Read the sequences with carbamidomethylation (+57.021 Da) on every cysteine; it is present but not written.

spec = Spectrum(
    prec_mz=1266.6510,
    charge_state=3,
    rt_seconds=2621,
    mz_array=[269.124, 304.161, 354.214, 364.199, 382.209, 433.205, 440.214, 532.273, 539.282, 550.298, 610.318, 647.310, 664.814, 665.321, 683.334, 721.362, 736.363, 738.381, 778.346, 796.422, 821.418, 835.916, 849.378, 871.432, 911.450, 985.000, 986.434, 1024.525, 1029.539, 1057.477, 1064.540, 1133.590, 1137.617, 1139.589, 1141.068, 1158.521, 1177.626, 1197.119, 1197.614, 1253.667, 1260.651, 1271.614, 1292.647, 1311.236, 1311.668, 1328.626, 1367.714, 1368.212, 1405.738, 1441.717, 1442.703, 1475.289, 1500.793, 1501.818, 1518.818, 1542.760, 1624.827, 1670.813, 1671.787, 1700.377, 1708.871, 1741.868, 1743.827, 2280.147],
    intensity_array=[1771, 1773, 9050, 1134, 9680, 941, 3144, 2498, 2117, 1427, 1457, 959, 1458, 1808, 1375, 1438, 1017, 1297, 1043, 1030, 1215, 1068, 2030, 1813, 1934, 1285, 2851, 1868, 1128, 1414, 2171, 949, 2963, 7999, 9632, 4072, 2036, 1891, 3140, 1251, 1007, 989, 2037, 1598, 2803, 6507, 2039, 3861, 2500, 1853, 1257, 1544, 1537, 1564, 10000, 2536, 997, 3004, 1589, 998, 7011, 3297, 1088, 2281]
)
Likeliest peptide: GPGGIPAGENTILDIIPVDQVAGATIGITAHAMDVEER 0.99
Chemical formula: C164H269N45O56S
Monoisotopic mass: 3796.9306 Da
Precursor mass error: +0.2 ppm
Matched intensity: 75%
Bond coverage: 25 of 37
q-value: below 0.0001
Protein match: Long-chain-fatty-acid CoA ligase (MXAN_1528, Q1DC43)
Observed mass: 3796.931 Da
Peaks accounted for: 304.161 (y_2), 433.205 (y_3), 532.273 (y_4), 647.310 (y_5), 778.346 (y_6), 849.378 (y_7), 986.434 (y_8), 1057.477 (y_9), 1158.521 (y_10), 1271.614 (y_11), 1328.626 (y_12), 664.814 (y_12²⁺), 1441.717 (y_13), 721.362 (y_13²⁺), 1542.760 (y_14), 1670.813 (y_16), 835.916 (y_16²⁺), 1741.868 (y_17), 871.432 (y_17²⁺), 985.000 (y_19²⁺), 2280.147 (y_22), 1197.119 (y_23²⁺), 1253.667 (y_24²⁺), 1367.714 (y_26²⁺), 1624.827 (y_31²⁺), 1708.871 (y_33²⁺), 269.124 (b_4), 382.209 (b_5), 550.298 (b_7), 736.363 (b_9), 1064.540 (b_12), 1177.626 (b_13), 1292.647 (b_14), 1405.738 (b_15), 1518.818 (b_16), 1475.289 (b_31²⁺), 1700.377 (y_33-NH3²⁺), 364.199 (b_5-H2O), 1500.793 (b_16-H2O), 354.214 (a_5), 1260.651 (precursor-H2O³⁺), 440.214 (internal PVDQ), 539.282 (internal PVDQV), 610.318 (internal PVDQVA), 665.321 (y_12²⁺ M+1), 1197.614 (y_23²⁺ M+1), 1368.212 (y_26²⁺ M+1)

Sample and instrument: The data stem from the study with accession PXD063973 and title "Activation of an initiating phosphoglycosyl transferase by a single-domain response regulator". Origin (species): Myxococcus xanthus DK 1622. The sample: strain: DK1622 background; material: cells. Digested with trypsin. Instrument: Orbitrap Exploris 480; fragmentation: HCD.